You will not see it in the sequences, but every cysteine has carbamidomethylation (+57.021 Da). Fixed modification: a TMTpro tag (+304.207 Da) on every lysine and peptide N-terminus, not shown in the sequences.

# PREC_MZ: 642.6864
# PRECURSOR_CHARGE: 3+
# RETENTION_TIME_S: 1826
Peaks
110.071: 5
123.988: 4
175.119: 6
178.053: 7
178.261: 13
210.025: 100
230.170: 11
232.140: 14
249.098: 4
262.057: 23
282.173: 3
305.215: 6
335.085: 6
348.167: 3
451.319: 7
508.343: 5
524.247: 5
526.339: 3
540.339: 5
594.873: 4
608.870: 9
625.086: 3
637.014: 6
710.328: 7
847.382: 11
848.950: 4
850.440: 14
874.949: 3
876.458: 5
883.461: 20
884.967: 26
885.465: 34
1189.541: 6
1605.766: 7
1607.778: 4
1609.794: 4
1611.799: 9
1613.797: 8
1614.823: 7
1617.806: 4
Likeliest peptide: KVNEHWYEGR (high)
Molecular formula: C75[13C]14H134N20[15N]4O23
Matched intensity: 19%
Cleavages seen: 6 of 9
Protein: Vinexin (Sorbs3, Q9R1Z8)
Neutral mass: 1925.037 Da
Order taken from the database: V2-E4, Y7-E8
Fragment assignments: {"y(2)": 232.140, "y(6)": 847.382, "b(5)^2": 608.870, "y(5)": 710.328, "y(9)": 1189.541, "prec-NH3^3": 637.014, "y(1)": 175.119, "whole tag": 305.215, "y(4)": 524.247, "imm H": 110.071, "b(4)^2": 540.339}

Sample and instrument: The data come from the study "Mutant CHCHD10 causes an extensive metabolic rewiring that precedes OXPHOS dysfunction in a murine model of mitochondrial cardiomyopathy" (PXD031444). Sample: Mus musculus. Recorded for this sample: material: heart. Digestion: trypsin. Instrument: Orbitrap Fusion Lumos (fragmentation by HCD).